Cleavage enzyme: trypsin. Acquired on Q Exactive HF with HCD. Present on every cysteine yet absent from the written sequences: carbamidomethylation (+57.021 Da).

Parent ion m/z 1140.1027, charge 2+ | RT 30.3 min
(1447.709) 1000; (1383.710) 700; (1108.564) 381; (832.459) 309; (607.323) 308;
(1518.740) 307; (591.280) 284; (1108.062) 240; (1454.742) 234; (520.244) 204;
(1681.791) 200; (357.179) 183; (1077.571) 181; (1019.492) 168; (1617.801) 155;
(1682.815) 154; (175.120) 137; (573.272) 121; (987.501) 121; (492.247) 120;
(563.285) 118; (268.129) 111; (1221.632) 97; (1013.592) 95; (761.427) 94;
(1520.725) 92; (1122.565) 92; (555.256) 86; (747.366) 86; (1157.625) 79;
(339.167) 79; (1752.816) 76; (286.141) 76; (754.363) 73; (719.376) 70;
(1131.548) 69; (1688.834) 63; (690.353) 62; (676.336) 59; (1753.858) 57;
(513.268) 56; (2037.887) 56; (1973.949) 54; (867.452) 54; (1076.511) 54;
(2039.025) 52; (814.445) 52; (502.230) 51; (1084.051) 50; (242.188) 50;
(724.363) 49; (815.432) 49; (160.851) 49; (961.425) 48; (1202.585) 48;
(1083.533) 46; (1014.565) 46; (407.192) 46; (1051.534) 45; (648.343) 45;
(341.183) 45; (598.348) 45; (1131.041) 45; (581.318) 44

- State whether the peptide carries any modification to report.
  Yep: oxidation on M16.

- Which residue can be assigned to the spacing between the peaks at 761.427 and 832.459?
  That is a gap of 71.032, so it matches alanine (A) (residue mass 71.037).

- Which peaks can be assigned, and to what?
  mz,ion
1447.709,y13
832.459,b8
607.323,y5
1518.740,y14
591.280,int. PSTAYA
520.244,int. PSTAY
357.179,int. PSTA
1077.571,y9
1019.492,y19^2
175.120,y1
987.501,y19-CH4SO^2
268.129,int. PST-H2O
1221.632,y11
761.427,b7
1157.625,y11-CH4SO
286.141,int. PST
754.363,y6
690.353,y6-CH4SO
867.452,y7
814.445,b8-H2O
242.188,b2
724.363,y13^2
815.432,b8-NH3
1202.585,b12
1083.533,y20^2
407.192,int. TAYA
598.348,b6
581.318,b6-NH3

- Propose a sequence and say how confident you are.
  LKPSTAYAPEGSPILM(+15.99)PAYTR
Reliability: high, 98%

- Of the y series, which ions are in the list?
  y1, y5, y6, y7, y9, y11, y13, y14, y19 and y20.